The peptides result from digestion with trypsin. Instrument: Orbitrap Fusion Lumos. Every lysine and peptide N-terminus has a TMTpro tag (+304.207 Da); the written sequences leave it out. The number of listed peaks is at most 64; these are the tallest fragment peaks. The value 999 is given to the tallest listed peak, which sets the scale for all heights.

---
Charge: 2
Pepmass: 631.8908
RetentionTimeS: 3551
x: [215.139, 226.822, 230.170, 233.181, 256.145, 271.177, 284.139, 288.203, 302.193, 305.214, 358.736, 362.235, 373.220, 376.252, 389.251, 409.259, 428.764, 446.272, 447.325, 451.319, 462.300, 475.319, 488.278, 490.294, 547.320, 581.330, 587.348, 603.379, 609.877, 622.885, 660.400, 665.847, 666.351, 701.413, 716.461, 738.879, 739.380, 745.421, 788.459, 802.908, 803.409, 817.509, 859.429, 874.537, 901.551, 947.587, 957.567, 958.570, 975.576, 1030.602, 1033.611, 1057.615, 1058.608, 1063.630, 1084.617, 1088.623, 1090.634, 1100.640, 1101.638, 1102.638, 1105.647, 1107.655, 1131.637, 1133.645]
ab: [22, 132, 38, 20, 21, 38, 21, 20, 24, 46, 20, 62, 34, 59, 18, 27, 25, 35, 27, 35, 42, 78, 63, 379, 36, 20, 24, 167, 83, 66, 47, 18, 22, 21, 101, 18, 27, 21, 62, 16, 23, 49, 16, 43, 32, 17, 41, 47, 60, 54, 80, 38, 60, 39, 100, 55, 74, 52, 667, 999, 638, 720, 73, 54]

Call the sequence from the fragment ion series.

The neutral mass is 1261.767 Da for the 2+ precursor at m/z 631.8908.

y ions read from the C-terminal end; the starting point is water plus a proton (19.018):
y2 288.203: +269.185 = a gap, perhaps L/I + R
y3 389.251: +101.048 = T
y4 446.272: +57.021 = G
y5 547.320: +101.048 = T
y6 660.400: +113.080 = L/I
y7 788.459: +128.059 = Q
y8 901.551: +113.092 = L/I
Between the last y ion and the whole peptide (MH+): 361.22 = G with the terminal +304.21

b ladder, read from the N-terminal end, beginning with a proton (1.007):
b1 362.235: +361.228 = G with the terminal +304.21
b2 475.319: +113.084 = L/I
b3 603.379: +128.060 = Q
b4 716.461: +113.082 = L/I
b5 817.509: +101.048 = T
b6 874.537: +57.028 = G
b7 975.576: +101.039 = T
From the end of the b ladder to the whole peptide (MH+, less water): 269.19 = a gap, perhaps L/I + R

Reading, N- to C-terminus: GLQLTGT{269.185} (unresolved stretches are given as masses). L = Leu or Ile.

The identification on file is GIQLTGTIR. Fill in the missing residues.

269.185: IR, 269.185 by calculation
Whole peptide: calculated 1261.768 Da, measured 1261.767.

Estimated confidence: confident
Matched peaks: 271.177 y2-NH3, 288.203 y2, 305.214 intact tag, 362.235 b1, 389.251 y3, 446.272 y4, 447.325 a2, 475.319 b2, 547.320 y5, 603.379 b3, 622.885 precursor-H2O^2+, 660.400 y6, 716.461 b4, 788.459 y7, 817.509 b5, 874.537 b6, 901.551 y8, 947.587 a7, 957.567 b7-H2O, 958.570 b7-H2O iso1, 975.576 b7